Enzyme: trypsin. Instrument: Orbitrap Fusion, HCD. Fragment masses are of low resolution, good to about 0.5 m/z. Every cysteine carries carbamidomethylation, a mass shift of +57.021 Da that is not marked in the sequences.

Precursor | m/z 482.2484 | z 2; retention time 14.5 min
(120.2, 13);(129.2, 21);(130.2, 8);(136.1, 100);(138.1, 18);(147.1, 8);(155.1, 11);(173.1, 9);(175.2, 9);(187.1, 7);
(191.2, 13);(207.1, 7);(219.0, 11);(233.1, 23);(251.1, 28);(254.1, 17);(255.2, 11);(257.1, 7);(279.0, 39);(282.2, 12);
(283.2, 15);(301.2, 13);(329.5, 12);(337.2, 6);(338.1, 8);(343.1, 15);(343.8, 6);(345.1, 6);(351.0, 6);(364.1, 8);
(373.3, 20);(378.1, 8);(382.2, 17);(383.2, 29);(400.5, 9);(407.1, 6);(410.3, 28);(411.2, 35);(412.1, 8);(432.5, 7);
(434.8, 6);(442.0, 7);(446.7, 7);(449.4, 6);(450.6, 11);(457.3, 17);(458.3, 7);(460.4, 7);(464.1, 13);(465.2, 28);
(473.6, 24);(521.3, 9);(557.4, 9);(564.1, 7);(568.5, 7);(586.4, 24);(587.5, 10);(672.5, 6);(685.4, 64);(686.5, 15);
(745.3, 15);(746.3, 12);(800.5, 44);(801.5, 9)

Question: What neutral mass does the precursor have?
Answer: Neutral mass = 2 × (m/z − 1.00728) = 962.482 Da.

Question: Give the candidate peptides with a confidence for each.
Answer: YDVERPGK, 0.99

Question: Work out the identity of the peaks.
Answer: 685.4 = y6 | 800.5 = y7 | 279.0 = b2 | 251.1 = a2 | 586.4 = y5 | 457.3 = y4 | 686.5 = y6 iso1 | 283.2 = y3-18 | 301.2 = y3 | 587.5 = y5 iso1 | 801.5 = y7 iso1 | 378.1 = b3 | 147.1 = y1 | 458.3 = y4 iso1 | 187.1 = y2-17

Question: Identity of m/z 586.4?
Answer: The m/z 586.4 peak is y5, meaning the last 5 residues (ERPGK), charge 1+.

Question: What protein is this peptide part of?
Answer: Xanthine dehydrogenase family protein subunit M (KEC54_04170, A0AAX3WK62), residues 40 to 47; the same sequence is also encoded elsewhere (other genes: 2).